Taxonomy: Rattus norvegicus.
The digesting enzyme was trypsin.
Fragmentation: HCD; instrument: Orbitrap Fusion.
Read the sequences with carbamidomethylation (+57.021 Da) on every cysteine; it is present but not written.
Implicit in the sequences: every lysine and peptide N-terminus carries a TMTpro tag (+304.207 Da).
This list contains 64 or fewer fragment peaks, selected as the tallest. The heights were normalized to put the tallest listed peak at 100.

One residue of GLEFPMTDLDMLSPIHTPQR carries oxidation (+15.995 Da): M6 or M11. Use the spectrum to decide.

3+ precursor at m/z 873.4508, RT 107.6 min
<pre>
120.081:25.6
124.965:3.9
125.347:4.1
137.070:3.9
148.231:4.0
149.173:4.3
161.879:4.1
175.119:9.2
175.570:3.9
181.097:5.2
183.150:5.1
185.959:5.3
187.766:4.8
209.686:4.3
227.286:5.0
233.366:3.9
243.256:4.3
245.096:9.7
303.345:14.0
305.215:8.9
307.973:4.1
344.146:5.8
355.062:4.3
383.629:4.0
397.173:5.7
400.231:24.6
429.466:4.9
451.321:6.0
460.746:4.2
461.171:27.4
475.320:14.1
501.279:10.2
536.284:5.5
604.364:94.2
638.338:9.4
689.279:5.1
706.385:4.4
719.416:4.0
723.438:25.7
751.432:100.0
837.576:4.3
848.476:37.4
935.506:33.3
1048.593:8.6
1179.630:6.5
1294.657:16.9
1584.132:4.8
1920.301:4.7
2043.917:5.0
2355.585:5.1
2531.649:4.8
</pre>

Putting the modification on M6 matches y10 at 1179.630 and y11 at 1294.657; putting it on M11 does not. The location is M6: GLEFPM[Oxidation]TDLDMLSPIHTPQR.

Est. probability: 99%
Interpreted peaks: y1 175.119; y3 400.231; y4 501.279; y5 638.338; y8 935.506; y9 1048.593; y10 1179.630; y11 1294.657; b2 475.320; b3 604.364; b4 751.432; a4 723.438; int(PM[Oxidation]) 245.096; int(DLD) 344.146; int(PM[Oxidation]TD) 461.171; int(PM[Oxidation]TDLD) 689.279; immonium F 120.081; intact tag 305.215